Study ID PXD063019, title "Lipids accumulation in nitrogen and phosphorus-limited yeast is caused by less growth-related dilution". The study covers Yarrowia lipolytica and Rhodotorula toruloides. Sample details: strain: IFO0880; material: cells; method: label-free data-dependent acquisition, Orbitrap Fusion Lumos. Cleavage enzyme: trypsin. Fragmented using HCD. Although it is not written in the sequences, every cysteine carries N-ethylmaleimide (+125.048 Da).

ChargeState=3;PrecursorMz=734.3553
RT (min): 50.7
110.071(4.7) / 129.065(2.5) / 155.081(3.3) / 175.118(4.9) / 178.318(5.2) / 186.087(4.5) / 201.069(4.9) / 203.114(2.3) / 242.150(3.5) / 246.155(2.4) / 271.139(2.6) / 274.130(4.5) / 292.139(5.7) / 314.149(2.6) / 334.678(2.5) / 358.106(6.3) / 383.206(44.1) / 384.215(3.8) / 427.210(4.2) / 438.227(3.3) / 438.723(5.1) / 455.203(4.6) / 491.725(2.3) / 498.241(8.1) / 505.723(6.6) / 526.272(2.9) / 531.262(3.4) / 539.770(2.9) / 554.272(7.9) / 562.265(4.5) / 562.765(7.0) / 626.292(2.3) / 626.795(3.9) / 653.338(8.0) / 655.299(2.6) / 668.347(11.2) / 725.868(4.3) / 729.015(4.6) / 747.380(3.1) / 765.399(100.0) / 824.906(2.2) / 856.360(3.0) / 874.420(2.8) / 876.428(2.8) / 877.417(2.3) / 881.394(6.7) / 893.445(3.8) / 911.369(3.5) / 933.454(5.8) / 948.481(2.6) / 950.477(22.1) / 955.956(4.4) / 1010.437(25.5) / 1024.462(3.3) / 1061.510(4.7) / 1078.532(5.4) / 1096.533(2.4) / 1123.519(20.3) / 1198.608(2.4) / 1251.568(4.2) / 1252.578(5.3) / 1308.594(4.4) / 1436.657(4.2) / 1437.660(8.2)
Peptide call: GPHYVVCELQGQPGIDHAR
Est. probability: 0.99
PTMs: only the fixed ones
Monoisotopic mass: 2200.0484 Da
Share of listed intensity explained: 82%
Bonds covered: 15 of 18
Precursor neutral mass: 2200.044 Da
Peaks accounted for:
175.118,y1
246.155,y2
498.241,y4
668.347,y6
334.678,y6++
765.399,y7
383.206,y7++
893.445,y8
950.477,y9
1078.532,y10
539.770,y10++
155.081,b2
292.139,b3
455.203,b4
554.272,b5
653.338,b6
881.394,b7
1010.437,b8
505.723,b8++
1123.519,b9
562.265,b9++
1251.568,b10
626.292,b10++
1308.594,b11
1436.657,b12
747.380,y7-H2O
876.428,y8-NH3
438.227,y8-H2O++
438.723,y8-NH3++
933.454,y9-NH3
1061.510,y10-NH3
531.262,y10-NH3++
274.130,b3-H2O
427.210,a4
526.272,a5
186.087,internal QG
242.150,internal LQ
358.106,internal CE
110.071,imm H
1252.578,b10 isotope